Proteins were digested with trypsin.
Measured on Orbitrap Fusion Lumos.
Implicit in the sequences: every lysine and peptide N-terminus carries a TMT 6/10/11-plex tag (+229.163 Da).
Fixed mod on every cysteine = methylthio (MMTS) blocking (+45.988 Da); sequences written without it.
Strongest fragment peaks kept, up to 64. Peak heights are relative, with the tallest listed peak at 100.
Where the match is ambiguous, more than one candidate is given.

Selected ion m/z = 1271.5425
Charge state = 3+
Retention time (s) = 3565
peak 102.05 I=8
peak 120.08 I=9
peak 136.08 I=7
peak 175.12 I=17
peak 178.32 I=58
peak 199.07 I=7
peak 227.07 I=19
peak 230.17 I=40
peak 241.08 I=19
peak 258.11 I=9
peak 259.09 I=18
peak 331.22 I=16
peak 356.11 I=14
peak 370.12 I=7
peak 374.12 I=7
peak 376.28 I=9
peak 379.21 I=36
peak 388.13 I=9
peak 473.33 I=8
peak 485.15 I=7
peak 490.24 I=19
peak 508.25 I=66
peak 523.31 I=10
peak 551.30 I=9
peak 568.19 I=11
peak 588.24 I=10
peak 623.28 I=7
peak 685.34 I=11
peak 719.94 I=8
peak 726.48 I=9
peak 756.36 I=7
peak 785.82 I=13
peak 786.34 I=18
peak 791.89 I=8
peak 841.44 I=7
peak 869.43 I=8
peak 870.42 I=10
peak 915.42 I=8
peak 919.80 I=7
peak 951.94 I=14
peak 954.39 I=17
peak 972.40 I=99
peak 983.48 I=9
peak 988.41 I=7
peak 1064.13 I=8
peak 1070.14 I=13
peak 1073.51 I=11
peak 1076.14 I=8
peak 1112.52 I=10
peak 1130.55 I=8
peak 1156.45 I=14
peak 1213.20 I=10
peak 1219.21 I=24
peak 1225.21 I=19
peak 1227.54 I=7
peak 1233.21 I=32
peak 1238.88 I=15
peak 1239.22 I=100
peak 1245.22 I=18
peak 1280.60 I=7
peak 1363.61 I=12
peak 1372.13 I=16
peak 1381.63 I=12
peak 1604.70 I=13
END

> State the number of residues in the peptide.
A total of 30 residues.

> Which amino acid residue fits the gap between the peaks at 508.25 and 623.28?
Delta = 115.03; match: aspartate (D) (residue mass 115.03).

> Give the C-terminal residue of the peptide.
Arginine, R.

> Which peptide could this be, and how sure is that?
#1 TGYGGGFNERENVEYIEREES[Phospho]DGEYDEFGR (prob. 0.99)

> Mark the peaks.
* 175.12 = y1 +R
* 379.21 = y3 +FG
* 508.25 = y4 +E
* 623.28 = y5 +D
* 786.34 = y6 +Y
* 972.40 = y8 +GE
* 331.22 = b1 +T
* 551.30 = b3 +GY
* 869.43 = b7
* 983.48 = b8 +N
* 1112.52 = b9 +E
* 756.36 = b12²⁺ +REN
* 870.42 = b14²⁺ +VE
* 951.94 = b15²⁺ +Y
* 490.24 = y4-H2O
* 954.39 = y8-H2O
* 1156.45 = y10-H3PO4
* 785.82 = y13-H3PO4²⁺
* 988.41 = y16-H3PO4²⁺
* 1372.13 = b22-H3PO4²⁺
* 523.31 = a3
* 841.44 = a7
* 1238.88 = parent-H3PO4³⁺
* 241.08 = internal EE-H2O
* 259.09 = internal EE
* 102.05 = imm. E
* 120.08 = imm. F
* 136.08 = imm. Y
* 230.17 = cleaved tag